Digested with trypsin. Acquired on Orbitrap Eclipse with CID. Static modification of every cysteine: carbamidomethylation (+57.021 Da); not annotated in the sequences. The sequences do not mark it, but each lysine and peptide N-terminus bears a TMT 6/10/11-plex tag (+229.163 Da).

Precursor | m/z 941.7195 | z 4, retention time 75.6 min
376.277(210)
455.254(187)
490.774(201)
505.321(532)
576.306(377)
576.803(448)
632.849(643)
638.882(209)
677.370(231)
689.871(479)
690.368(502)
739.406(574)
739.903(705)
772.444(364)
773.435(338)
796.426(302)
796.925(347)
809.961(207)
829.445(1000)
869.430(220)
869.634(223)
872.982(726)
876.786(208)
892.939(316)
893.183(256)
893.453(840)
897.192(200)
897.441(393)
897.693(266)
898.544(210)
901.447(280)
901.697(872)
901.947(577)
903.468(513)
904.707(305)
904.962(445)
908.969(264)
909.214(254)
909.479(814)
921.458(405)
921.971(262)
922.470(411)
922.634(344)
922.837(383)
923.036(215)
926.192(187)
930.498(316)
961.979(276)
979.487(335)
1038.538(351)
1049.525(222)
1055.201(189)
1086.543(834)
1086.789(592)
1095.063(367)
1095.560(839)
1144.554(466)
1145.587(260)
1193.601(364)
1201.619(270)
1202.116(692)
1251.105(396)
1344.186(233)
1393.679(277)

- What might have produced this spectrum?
  * DVITNHAGNINVNSENGS(+79.97)NVEIKEGDEK: 85%

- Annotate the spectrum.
  893.45 y11++, 1095.56 y16-H3PO4++ iso1, 872.98 y12-H3PO4++, 739.90 b12++ iso1, 1202.12 y18-H3PO4++ iso1, 632.85 b10++, 739.41 b12++, 505.32 y2, 690.37 b11++ iso1, 689.87 b11++, 576.80 b9++ iso1, 922.47 y12++ iso1, 576.31 b9++, 1095.06 y16-H3PO4++, 772.44 b5, 796.93 b13++ iso1, 796.43 b13++, 1201.62 y18-H3PO4++, 921.97 y12++, 677.37 y4, 376.28 y1, 638.88 y7++, 809.96 y10++, 490.77 b7++, 455.25 b6++

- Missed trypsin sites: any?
  The enzyme failed to cut after K23, giving a count of 1.

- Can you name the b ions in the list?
  b5, b6, b7, b9, b10, b11, b12 and b13.

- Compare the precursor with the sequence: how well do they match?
  Theoretical m/z 941.7240; mass error -4.8 ppm.

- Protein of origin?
  RNA-binding protein, putative (PF3D7_1110400, Q8IIQ7), residues 25 to 52.